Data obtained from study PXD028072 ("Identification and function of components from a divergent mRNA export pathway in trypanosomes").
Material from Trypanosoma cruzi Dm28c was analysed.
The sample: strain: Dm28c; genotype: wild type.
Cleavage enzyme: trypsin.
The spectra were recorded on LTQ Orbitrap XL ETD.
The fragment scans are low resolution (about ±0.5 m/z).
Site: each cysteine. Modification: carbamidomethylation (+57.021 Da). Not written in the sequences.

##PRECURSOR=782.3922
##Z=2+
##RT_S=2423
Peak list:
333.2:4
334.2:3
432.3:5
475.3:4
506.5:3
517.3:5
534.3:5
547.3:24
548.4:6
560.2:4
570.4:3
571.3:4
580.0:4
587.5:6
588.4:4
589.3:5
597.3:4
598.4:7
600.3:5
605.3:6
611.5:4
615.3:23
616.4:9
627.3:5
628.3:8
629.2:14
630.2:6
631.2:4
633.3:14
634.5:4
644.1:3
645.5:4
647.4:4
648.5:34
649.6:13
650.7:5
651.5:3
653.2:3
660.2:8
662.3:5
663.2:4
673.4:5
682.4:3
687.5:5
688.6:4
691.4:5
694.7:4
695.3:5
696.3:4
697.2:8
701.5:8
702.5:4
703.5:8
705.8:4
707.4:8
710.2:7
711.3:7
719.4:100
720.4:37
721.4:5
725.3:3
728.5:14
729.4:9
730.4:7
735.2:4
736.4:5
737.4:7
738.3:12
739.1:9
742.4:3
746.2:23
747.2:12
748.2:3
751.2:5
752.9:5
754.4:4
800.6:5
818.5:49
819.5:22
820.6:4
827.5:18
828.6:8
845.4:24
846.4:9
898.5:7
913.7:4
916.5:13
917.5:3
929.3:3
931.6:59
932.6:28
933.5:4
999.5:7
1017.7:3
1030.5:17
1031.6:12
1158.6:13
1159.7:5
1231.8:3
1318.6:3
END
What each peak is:
719.4: y(7)
931.6: y(9)
818.5: y(8)
720.4: y(7) 13C
648.5: y(6)
932.6: y(9) 13C
845.4: b(8)
547.3: y(5)
615.3: b(6)-H2O
819.5: y(8) 13C
827.5: b(8)-H2O
1030.5: y(10)
633.3: b(6)
916.5: b(9)
1158.6: y(11)
649.6: y(6) 13C
1031.6: y(10) 13C
616.4: b(6)-H2O 13C
846.4: b(8) 13C
828.6: b(8)-H2O 13C
898.5: b(9)-H2O
999.5: b(10)-H2O
605.3: a(6)
548.4: y(5) 13C
1159.7: y(11) 13C
432.3: y(4)
517.3: b(5)-NH3
534.3: b(5)
333.2: y(3)
634.5: b(6) 13C
917.5: b(9) 13C
Rank 1: SASCQVLVATDVASR
Match probability: 99%
Calculated mass: 1562.7723 Da
Error: -1.5 ppm
Order not shown by the fragments: S1-C4, A13-R15